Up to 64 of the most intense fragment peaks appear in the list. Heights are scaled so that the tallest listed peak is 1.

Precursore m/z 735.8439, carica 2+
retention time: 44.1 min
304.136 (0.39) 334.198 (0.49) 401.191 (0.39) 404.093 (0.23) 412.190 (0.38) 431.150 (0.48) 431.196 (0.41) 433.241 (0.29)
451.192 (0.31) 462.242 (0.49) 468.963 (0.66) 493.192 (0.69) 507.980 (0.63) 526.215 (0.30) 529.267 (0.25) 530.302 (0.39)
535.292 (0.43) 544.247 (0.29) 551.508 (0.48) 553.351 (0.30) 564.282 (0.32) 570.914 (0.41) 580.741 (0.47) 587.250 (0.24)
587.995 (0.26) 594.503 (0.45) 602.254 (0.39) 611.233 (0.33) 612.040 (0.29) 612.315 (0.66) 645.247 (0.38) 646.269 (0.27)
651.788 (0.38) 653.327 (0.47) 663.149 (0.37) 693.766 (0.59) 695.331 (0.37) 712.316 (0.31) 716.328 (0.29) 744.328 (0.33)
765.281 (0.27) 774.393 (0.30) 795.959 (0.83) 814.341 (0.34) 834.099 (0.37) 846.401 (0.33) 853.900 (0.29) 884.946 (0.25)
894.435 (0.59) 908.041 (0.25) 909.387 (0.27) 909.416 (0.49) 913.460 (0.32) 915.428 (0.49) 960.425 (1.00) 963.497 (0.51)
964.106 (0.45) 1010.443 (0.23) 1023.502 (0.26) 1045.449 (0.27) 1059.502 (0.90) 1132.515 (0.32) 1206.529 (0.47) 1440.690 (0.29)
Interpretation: LFAETPDEGVM[Oxidation]VF
Match confidence: highly likely
Also possible: n/a
Mass error: -1.1 ppm; Bond coverage: 5 of 12; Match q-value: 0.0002; Observed mass: 1469.673 Da; Residues whose order the peaks leave open: L1-E4, P6-G9, V12-F13
Ion assignments: 412.190 = y3, 909.416 = y8, 960.425 = b9, 1010.443 = y9, 1059.502 = b10, 1206.529 = b11

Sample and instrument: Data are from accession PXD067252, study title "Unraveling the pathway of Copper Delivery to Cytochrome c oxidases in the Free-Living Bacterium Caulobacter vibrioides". The sample comes from Caulobacter vibrioides NA1000. Recorded for this sample: strain: NA1000; material: whole cells. Proteins were cut into peptides with trypsin. The data come from timsTOF Pro.